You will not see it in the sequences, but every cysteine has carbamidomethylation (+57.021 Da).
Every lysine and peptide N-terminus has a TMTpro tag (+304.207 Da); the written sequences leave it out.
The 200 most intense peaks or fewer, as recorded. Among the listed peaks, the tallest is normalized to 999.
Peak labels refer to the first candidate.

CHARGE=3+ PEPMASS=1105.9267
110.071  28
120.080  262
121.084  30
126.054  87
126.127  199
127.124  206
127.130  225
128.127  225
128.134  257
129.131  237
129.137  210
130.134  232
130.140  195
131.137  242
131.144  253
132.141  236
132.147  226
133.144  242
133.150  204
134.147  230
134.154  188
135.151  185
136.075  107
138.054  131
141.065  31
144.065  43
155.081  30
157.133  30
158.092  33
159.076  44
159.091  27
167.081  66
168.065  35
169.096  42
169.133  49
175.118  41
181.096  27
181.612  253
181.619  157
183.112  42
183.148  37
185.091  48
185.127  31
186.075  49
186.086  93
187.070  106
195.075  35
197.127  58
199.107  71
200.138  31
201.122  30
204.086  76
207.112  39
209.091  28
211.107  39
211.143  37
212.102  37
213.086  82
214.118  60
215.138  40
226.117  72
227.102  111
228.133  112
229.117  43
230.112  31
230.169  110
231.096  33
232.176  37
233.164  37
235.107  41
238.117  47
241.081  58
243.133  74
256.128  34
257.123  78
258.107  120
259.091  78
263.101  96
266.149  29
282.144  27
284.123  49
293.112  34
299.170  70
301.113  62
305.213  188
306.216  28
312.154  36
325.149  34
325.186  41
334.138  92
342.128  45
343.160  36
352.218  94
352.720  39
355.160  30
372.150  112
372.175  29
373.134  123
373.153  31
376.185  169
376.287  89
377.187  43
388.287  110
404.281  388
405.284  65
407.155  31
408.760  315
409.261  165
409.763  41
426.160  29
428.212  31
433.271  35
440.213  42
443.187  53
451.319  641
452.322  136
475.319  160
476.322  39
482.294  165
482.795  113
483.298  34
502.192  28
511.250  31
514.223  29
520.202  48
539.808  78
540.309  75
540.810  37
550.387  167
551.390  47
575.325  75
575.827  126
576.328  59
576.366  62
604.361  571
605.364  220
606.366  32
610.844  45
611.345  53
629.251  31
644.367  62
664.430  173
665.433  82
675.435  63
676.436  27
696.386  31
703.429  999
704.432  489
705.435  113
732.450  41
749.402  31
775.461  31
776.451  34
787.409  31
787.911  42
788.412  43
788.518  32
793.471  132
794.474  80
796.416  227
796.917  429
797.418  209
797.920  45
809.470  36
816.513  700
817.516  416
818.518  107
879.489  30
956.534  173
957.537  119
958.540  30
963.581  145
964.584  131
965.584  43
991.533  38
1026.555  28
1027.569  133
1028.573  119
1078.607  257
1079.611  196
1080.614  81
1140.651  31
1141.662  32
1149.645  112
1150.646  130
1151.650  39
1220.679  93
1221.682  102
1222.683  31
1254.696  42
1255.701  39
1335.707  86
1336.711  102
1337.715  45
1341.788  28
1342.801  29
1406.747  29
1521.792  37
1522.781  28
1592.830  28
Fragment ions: 703.429: b4, 816.513: b5, 451.319: y1, 604.361: b3, 704.432: b4 isotope, 817.516: b5 isotope, 404.281: b1, 120.080: imm(F), 128.134: reporter ion, 1078.607: b7, 131.144: reporter ion, 131.137: reporter ion, 133.144: reporter ion, 129.131: reporter ion, 132.141: reporter ion, 130.134: reporter ion, 134.147: reporter ion, 132.147: reporter ion, 127.130: reporter ion, 128.127: reporter ion, 605.364: b3 isotope, 129.137: reporter ion, 127.124: reporter ion, 133.150: reporter ion, 126.127: reporter ion, 1079.611: b7 isotope, 130.140: reporter ion, 305.213: whole tag, 134.154: reporter ion, 135.151: reporter ion, 956.534: y5, 664.430: y3, 376.185: int LFD, 550.387: y2, 475.319: b2, 963.581: b6, 452.322: y1 isotope, 1027.569: y6, 793.471: y4, 964.584: b6 isotope, 1150.646: b8 isotope, 373.134: int DAAD, 258.107: int DAA, 1028.573: y6 isotope, 957.537: y5 isotope, 705.435: b4 2nd isotope, 228.133: int NL, 372.150: int ADAN, 1149.645: b8, 136.075: imm(Y), 818.518: b5 2nd isotope, 187.070: int DA, 1336.711: b10 isotope, 1221.682: b9 isotope, 263.101: int FD, 186.086: int AN, 1220.679: b9, 334.138: int FDA, 376.287: a1, 1335.707: b10, 665.433: y3 isotope, 1080.614: b7 2nd isotope, 794.474: y4 isotope, 257.123: int ANA, 259.091: int EE, 243.133: int IE, 299.170: int NAI, 405.284: b1 isotope, 675.435: a4, 301.113: int DAN, 576.366: a3, 214.118: int VN, 241.081: int EE-H2O, 551.390: y2 isotope, 1337.715: b10 2nd isotope, 159.076: int DA-CO, 377.187: int LFD isotope, 229.117: int EV, 965.584: b6 2nd isotope, 1254.696: y8, 235.107: int AY, 215.138: int IE-CO, 1151.650: b8 2nd isotope, 476.322: b2 isotope, 211.107: int EV-H2O, 207.112: int AY-CO, 1255.701: y8 isotope, 343.160: int EVN, 325.149: int EVN-H2O, 776.451: y4-NH3, 293.112: int YE, 231.096: int EE-CO, 158.092: int AN-CO, 1141.662: y7 isotope, 788.518: a5, 606.366: b3 2nd isotope, 373.153: int ADAN isotope, 428.212: int NAIE, 775.461: y4-H2O, 1140.651: y7, 185.127: int AI, 407.155: int YEN, 200.138: int NL-CO, 1222.683: b9 2nd isotope, 958.540: y5 2nd isotope, 201.122: int EV-CO, 157.133: int AI-CO, 121.084: imm(F) isotope, 372.175: int IEE, 1406.747: b11, 306.216: whole tag isotope, 676.436: a4 isotope
Interpretation: VAEVLFDAADANAIEEVNLAYENVK
Posterior probability: 0.99
Mass error: +1.5 ppm; From protein: Cytoplasmic dynein 1 heavy chain 1 (DYNC1H1, Q14204); Protein positions: 507-531; Observed mass: 3314.758 Da

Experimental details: Source species: Homo sapiens. Sample conditions: strain: RPE1; material: cells; tmt mix: wild type and Cdh1 mutant, barasertib and untreated. Cleaved with trypsin. Note that the data were acquired on Orbitrap Eclipse with HCD fragmentation.